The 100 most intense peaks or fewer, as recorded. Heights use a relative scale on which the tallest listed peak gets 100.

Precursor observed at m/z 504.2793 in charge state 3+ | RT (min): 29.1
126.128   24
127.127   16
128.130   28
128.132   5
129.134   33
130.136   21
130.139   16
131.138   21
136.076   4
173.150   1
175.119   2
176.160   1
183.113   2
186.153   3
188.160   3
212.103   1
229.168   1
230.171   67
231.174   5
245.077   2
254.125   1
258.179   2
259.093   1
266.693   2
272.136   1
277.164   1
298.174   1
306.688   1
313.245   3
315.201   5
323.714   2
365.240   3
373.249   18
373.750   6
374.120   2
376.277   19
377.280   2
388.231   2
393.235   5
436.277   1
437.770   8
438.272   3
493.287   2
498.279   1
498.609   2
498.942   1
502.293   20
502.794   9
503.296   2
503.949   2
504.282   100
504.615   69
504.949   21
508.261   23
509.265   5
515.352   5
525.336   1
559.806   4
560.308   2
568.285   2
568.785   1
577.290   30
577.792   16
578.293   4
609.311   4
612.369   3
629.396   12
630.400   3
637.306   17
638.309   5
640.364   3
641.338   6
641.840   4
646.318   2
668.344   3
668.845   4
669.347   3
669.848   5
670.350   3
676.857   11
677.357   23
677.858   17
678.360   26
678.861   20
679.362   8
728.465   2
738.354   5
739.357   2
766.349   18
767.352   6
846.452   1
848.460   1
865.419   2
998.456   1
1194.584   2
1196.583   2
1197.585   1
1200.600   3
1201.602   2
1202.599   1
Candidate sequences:
* (tmt)-YDEEVNRK(tmt) (confidence 99%)
Formula: C60[13C]8H109N15[15N]2O21 | Error: -2.1 ppm | Bonds covered: 7 of 7 | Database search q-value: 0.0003 | Order not fixed by the main ion series: none
Marked peaks: 126.13 = reporter, 127.13 = reporter, 128.13 = reporter, 128.13 = reporter, 129.13 = reporter, 130.14 = reporter, 130.14 = reporter, 131.14 = reporter, 136.08 = Y immonium, 230.17 = cleaved tag, 231.17 = cleaved tag 13C, 245.08 = int(DE), 258.18 = y2-NH3 2+, 259.09 = int(EE), 266.69 = y2 2+, 315.20 = y3-NH3 2+, 323.71 = y3 2+, 365.24 = a1, 373.25 = y4 2+, 373.75 = y4 2+ 13C, 374.12 = int(DEE), 376.28 = y1, 377.28 = y1 13C, 393.24 = b1, 437.77 = y5 2+, 438.27 = y5 2+ 13C, 493.29 = y6-H2O 2+, 498.28 = prec-H2O 3+, 498.61 = prec-NH3 3+, 498.94 = prec-NH3 3+ 13C, 502.29 = y6 2+, 502.79 = y6 2+ 13C, 503.30 = y6 2+ 13C2, 504.28 = prec 3+, 504.62 = prec 3+ 13C, 504.95 = prec 3+ 13C2, 508.26 = b2, 509.27 = b2 13C, 515.35 = y2-NH3, 559.81 = y7 2+, 560.31 = y7 2+ 13C, 568.29 = b7 2+, 568.79 = b7 2+ 13C, 609.31 = a3, 629.40 = y3-NH3, 630.40 = y3-NH3 13C, 637.31 = b3, 638.31 = b3 13C, 728.47 = y4-NH3, 738.35 = a4, 739.36 = a4 13C, 766.35 = b4, 767.35 = b4 13C, 865.42 = b5

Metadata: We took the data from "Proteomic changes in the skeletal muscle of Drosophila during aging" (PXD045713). The sample originates from Drosophila melanogaster. Proteolytic enzyme: trypsin. Note that the data were acquired on Orbitrap Fusion with HCD fragmentation.